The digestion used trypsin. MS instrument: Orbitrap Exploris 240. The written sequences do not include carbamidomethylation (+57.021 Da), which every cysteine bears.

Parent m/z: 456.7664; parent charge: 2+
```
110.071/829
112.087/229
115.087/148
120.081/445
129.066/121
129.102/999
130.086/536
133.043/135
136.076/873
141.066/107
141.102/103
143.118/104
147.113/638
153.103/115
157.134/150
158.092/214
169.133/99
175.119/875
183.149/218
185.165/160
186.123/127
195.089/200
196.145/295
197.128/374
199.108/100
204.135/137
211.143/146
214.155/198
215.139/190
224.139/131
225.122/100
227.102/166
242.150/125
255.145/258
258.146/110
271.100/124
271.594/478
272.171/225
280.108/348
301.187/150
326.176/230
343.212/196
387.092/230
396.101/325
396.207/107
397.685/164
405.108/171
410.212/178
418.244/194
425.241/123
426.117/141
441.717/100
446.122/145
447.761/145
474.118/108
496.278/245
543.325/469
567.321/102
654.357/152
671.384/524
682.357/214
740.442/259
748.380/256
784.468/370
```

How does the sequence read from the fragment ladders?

Precursor m/z 456.7664, charge 2+, neutral mass 911.518 Da.

y ions, from the C-terminus, starting at water plus a proton (19.018):
y1 175.119: +156.101 = R
y2 272.171: +97.052 = P
y3 343.212: +71.041 = A
y5 543.325: +200.113 = a mass that would fit L/I + S, or T + V
y6 671.384: +128.059 = Q
y7 784.468: +113.084 = L/I
MH+ - last y ion: 128.06 = Q

Together the steps give QLQ(200.113 Da)APR, with each open stretch written as its mass. I and L are not distinguished.

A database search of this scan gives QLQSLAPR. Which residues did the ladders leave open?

Gap 200.113 -> SL (200.116)
Whole peptide: calculated 911.519 Da, measured 911.518.

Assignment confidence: very high
Marked peaks: 175.119: y1 +R, 272.171: y2 +P, 343.212: y3 +A, 543.325: y5 +SL, 671.384: y6 +Q, 784.468: y7 +L, 242.150: b2 +QL, 158.092: y1-NH3, 255.145: y2-NH3, 654.357: y6-NH3, 224.139: b2-H2O, 225.122: b2-NH3, 214.155: a2, 447.761: precursor-H2O++, 112.087: R-NH3 immonium